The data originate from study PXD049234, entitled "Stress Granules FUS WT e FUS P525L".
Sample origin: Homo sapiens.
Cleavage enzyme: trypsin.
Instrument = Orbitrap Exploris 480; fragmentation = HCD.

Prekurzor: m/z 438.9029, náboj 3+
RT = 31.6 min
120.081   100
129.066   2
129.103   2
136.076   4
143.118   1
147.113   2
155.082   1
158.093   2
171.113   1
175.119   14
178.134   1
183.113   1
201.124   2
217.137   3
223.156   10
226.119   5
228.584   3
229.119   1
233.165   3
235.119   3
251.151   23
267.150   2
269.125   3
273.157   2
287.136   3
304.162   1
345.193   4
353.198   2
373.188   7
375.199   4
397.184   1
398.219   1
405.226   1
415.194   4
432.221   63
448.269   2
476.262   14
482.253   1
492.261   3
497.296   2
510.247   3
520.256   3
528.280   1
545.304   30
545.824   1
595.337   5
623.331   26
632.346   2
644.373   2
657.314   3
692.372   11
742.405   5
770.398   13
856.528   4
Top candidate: HLPGAFFLGAER
Certainty: near certain, 99%
Modified residues: none; Chemical formula: C62H91N17O15; Calculated mass: 1313.6881 Da; Error: -0.9 ppm; Intensity explained: 86%; From protein: Zinc finger CCHC domain-containing protein 3 (ZCCHC3, Q9NUD5); Protein positions: 312-323; Taxon: Homo sapiens; Observed mass: 1313.687 Da; Residues whose order the peaks leave open: H1-L2, P3-G4
Fragment annotation:
120.081 → Imm-F
129.066 → internal GA
143.118 → internal LG-CO
155.082 → internal PG
158.093 → y1-NH3
171.113 → internal LG
175.119 → y1
223.156 → a2
226.119 → internal PGA
251.151 → b2
273.157 → y5^2
287.136 → y2-NH3
304.162 → y2
373.188 → internal PGAF
375.199 → y3
405.226 → b4
415.194 → y4-NH3
432.221 → y4
448.269 → a5
476.262 → b5
520.256 → internal PGAFF
528.280 → y5-NH3
545.304 → y5
595.337 → a6
623.331 → b6
692.372 → y6
742.405 → a7
770.398 → b7